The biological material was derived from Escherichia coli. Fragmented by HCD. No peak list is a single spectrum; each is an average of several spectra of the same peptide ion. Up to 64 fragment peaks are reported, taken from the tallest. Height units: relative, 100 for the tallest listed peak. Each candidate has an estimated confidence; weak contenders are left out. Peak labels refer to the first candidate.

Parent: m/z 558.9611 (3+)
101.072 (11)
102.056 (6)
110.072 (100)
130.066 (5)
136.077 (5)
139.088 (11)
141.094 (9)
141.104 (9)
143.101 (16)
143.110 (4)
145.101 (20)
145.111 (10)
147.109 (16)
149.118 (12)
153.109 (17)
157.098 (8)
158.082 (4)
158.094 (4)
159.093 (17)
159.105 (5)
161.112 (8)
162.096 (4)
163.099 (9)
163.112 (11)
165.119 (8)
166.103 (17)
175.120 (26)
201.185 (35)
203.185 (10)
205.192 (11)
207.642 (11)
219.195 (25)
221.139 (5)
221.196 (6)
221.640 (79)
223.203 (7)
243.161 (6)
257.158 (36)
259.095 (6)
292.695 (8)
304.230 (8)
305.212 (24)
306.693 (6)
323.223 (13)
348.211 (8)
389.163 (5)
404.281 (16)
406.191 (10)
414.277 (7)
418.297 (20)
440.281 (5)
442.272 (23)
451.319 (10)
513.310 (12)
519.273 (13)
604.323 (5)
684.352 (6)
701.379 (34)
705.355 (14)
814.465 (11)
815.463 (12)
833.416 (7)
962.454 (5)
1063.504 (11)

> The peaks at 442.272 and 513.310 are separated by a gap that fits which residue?
The gap is 71.038, which matches alanine (A), residue mass 71.037.

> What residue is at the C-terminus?
It is arginine (R).

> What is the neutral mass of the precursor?
M = (m/z − 1.00728) × 3 = 1673.861 Da.

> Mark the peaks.
Imm-Q (101.072); Imm-E (102.056); Imm-H (110.072); y_1-NH3 (158.094); Imm-W (159.093); y_1 (175.120); b_1²⁺ (221.640); b_2²⁺ (257.158); intact tag (305.212); b_3²⁺ (306.693); b_4-H2O²⁺ (348.211); y_3-NH3 (389.163); y_3 (406.191); a_1 (414.277); b_1 (442.272); b_2 (513.310); y_4 (519.273); y_5 (705.355); y_6 (833.416); y_7 (962.454); y_8 (1063.504)

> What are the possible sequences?
[+304.2054]-HAVTEQWLC[+57.0215]AR
Confidence: 99%